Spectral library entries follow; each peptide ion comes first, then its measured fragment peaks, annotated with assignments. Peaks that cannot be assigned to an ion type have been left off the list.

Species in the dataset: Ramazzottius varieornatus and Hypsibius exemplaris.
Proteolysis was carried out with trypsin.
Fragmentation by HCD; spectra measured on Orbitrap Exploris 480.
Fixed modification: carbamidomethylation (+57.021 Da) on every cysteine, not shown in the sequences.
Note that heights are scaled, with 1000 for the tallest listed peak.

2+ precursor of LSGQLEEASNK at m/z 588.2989
mz 129.102 intens 323 "y1-18", mz 147.113 intens 153 "y1", mz 173.128 intens 616 "a2", mz 186.087 intens 275 "internal-GQ", mz 201.087 intens 78 "internal-EA",
mz 201.123 intens 573 "b2", mz 240.134 intens 119 "b3-18", mz 243.135 intens 71 "internal-LE", mz 261.156 intens 172 "y2", mz 273.119 intens 301 "internal-SGQ",
mz 348.188 intens 327 "y3", mz 386.204 intens 265 "b4", mz 419.224 intens 335 "y4", mz 450.727 intens 140 "y8-18(2+)", mz 479.731 intens 74 "y9-17(2+)",
mz 530.259 intens 90 "y5-18", mz 548.268 intens 347 "y5", mz 659.300 intens 130 "y6-18", mz 677.311 intens 860 "y6", mz 790.395 intens 1000 "y7",
mz 901.434 intens 93 "y8-17", mz 918.456 intens 112 "y8", mz 957.466 intens 66 "y9-18", mz 958.451 intens 108 "y9-17", mz 975.476 intens 939 "y9",
mz 1045.489 intens 111 "y10-17", mz 1062.509 intens 984 "y10"
Confidence in the match: very strong

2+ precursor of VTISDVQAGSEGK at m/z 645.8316
mz 173.128 intens 343 "a2", mz 183.113 intens 140 "b2-18", mz 187.144 intens 216 "internal-TI-28", mz 201.124 intens 379 "b2", mz 204.134 intens 94 "y2",
mz 215.138 intens 61 "internal-TI", mz 296.197 intens 149 "b3-18", mz 302.133 intens 27 "internal-SDV", mz 302.172 intens 29 "internal-TIS", mz 316.152 intens 61 "y3-17",
mz 333.177 intens 40 "y3", mz 383.231 intens 19 "b4-18", mz 401.239 intens 22 "b4", mz 415.220 intens 30 "internal-ISDV", mz 420.208 intens 49 "y4",
mz 430.193 intens 26 "internal-SDVQ", mz 477.231 intens 151 "y5", mz 498.256 intens 40 "b5-18", mz 516.268 intens 31 "b5", mz 545.775 intens 20 "y11(2+)",
mz 548.267 intens 257 "y6", mz 658.318 intens 39 "y7-18", mz 659.302 intens 125 "y7-17", mz 676.327 intens 212 "y7", mz 775.396 intens 188 "y8",
mz 890.420 intens 265 "y9", mz 959.446 intens 58 "y10-18", mz 960.437 intens 51 "y10-17", mz 977.454 intens 1000 "y10", mz 1072.530 intens 22 "y11-18",
mz 1090.538 intens 427 "y11", mz 1191.584 intens 129 "y12"
Confidence in the match: very strong

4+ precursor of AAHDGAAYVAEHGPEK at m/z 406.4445
mz 171.113 intens 112 "internal-VA", mz 195.088 intens 107 "internal-HG", mz 209.103 intens 99 "internal-AH", mz 253.093 intens 126 "internal-HD", mz 280.142 intens 167 "b3",
mz 284.150 intens 281 "y5(2+)", mz 338.146 intens 129 "internal-AEH", mz 348.669 intens 112 "y6(2+)", mz 373.208 intens 208 "y3", mz 381.149 intens 108 "internal-AHDG",
mz 384.187 intens 883 "y7(2+)", mz 395.169 intens 183 "b4", mz 421.184 intens 171 "internal-EHGP", mz 424.194 intens 92 "a5", mz 430.229 intens 577 "y4",
mz 433.723 intens 703 "y8(2+)", mz 452.190 intens 464 "b5", mz 495.230 intens 334 "a6", mz 505.215 intens 113 "b6-18", mz 515.253 intens 146 "y9(2+)",
mz 523.225 intens 1000 "b6", mz 566.269 intens 152 "a7", mz 567.289 intens 582 "y5", mz 594.264 intens 739 "b7", mz 696.329 intens 396 "y6",
mz 757.324 intens 142 "b8", mz 767.370 intens 901 "y7", mz 866.437 intens 254 "y8"
Confidence in the match: very strong

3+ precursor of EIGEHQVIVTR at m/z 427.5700
mz 175.119 intens 379 "y1", mz 215.139 intens 627 "a2", mz 225.124 intens 180 "b2-18", mz 266.125 intens 151 "internal-HQ", mz 276.167 intens 265 "y2",
mz 306.119 intens 158 "internal-GEH-18", mz 324.132 intens 168 "internal-GEH", mz 375.238 intens 1000 "y3", mz 488.320 intens 580 "y4", mz 511.281 intens 219 "y9-17(2+)",
mz 519.790 intens 723 "y9(2+)", mz 587.385 intens 668 "y5", mz 676.305 intens 401 "b6-18", mz 715.448 intens 542 "y6"
Confidence in the match: very strong

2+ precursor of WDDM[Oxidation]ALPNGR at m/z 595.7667
mz 159.092 intens 671 "W immonium", mz 232.141 intens 44 "y2", mz 263.071 intens 45 "internal-DM[Oxidation]", mz 302.114 intens 60 "b2", mz 334.106 intens 59 "internal-DM[Oxidation]A",
mz 378.097 intens 44 "internal-DDM[Oxidation]", mz 417.140 intens 59 "b3", mz 426.210 intens 93 "y4-17", mz 443.236 intens 1000 "y4", mz 449.133 intens 57 "internal-DDM[Oxidation]A",
mz 556.326 intens 218 "y5", mz 563.768 intens 40 "prec-64(2+)", mz 587.252 intens 107 "prec-17(2+)", mz 627.359 intens 305 "y6", mz 710.397 intens 100 "y7-64",
mz 774.395 intens 67 "y7", mz 825.423 intens 201 "y8-64", mz 889.421 intens 162 "y8", mz 940.451 intens 227 "y9-64", mz 1004.450 intens 224 "y9"
Confidence in the match: very strong

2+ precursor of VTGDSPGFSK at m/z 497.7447
mz 129.102 intens 86 "y1-18", mz 131.081 intens 94 "internal-TG-28", mz 159.077 intens 88 "internal-TG", mz 173.128 intens 583 "a2", mz 201.123 intens 425 "b2",
mz 234.148 intens 93 "y2", mz 535.287 intens 416 "y5", mz 622.324 intens 405 "y6", mz 737.349 intens 155 "y7", mz 794.366 intens 1000 "y8",
mz 895.415 intens 767 "y9"
Confidence in the match: very strong